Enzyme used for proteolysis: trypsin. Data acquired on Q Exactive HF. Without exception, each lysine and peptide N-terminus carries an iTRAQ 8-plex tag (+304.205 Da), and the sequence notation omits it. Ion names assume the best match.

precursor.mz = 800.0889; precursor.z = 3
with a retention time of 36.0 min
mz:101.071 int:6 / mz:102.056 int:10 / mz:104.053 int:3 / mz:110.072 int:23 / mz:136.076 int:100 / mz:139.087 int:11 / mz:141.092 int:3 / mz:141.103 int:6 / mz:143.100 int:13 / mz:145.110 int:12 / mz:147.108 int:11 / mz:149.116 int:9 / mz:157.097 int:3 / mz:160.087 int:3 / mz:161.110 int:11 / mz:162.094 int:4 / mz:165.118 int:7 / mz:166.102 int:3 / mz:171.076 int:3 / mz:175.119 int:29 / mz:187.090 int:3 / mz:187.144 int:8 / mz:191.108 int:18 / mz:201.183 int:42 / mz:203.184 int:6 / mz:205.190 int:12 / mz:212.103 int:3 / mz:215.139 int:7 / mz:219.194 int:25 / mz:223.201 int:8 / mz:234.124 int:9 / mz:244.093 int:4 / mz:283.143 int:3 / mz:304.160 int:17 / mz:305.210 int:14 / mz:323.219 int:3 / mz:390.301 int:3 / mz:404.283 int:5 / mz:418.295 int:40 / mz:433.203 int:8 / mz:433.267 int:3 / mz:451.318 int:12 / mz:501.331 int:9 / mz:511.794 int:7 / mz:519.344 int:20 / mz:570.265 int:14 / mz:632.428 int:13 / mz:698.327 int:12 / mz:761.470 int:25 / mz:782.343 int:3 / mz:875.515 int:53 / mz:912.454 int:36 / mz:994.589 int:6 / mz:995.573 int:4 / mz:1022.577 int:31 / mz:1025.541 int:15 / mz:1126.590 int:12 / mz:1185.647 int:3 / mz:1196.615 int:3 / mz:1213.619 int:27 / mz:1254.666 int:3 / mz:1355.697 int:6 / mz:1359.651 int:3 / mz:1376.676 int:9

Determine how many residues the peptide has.
17 residues.

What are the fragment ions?
imm Y 136.076, b5+ 875.515, b1+ 418.295, y7+ 912.454, b6+ 1022.577, y1+ 175.119, y10+ 1213.619, b4+ 761.470, imm H 110.072, b2+ 519.344, y2+ 304.160, y8+ 1025.541, y4+ 570.265, b3+ 632.428, y9+ 1126.590, y5+ 698.327, imm E 102.056, b2-H2O+ 501.331, y11+ 1376.676, int(TL-CO) 187.144, y3+ 433.203, int(TL) 215.139, b9-H2O+ 1355.697, imm Q 101.071, a6+ 994.589, int(EN) 244.093, y11-NH3+ 1359.651, b8-H2O+ 1254.666, b7+ 1185.647, a1+ 390.301, y6-NH3+ 782.343

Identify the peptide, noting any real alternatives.
LTLENFYSTLLTQHEER
Conf.: 99%